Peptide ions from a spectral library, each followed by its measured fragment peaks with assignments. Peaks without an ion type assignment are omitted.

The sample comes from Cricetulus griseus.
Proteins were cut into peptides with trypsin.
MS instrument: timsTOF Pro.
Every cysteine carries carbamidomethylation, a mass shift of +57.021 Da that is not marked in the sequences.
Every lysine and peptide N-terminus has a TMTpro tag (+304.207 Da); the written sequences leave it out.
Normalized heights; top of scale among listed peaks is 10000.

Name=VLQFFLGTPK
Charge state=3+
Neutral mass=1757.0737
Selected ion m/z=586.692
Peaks
120.082 , 10000 = F immonium
305.211 , 257 = tag ion
404.277 , 2610 = b1
451.317 , 415 = y1
489.370 , 271 = a2
517.370 , 1065 = b2
548.372 , 2507 = y2
617.428 , 310 = a3
645.420 , 1874 = b3
764.493 , 547 = a4
792.500 , 1154 = b4
939.560 , 875 = b5
//
How sure: 0.90

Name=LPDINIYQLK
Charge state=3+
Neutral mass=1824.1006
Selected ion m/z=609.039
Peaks
136.077 , 9097 = Y immonium
305.216 , 1326 = tag ion
390.301 , 1176 = a1
418.298 , 5113 = b1
451.318 , 4042 = y1
564.399 , 2982 = y2
630.374 , 10000 = b3
692.473 , 943 = y3
704.421 , 3858 = y9++
743.456 , 2800 = b4
855.526 , 981 = y4
857.506 , 3179 = b5
//
How sure: 0.99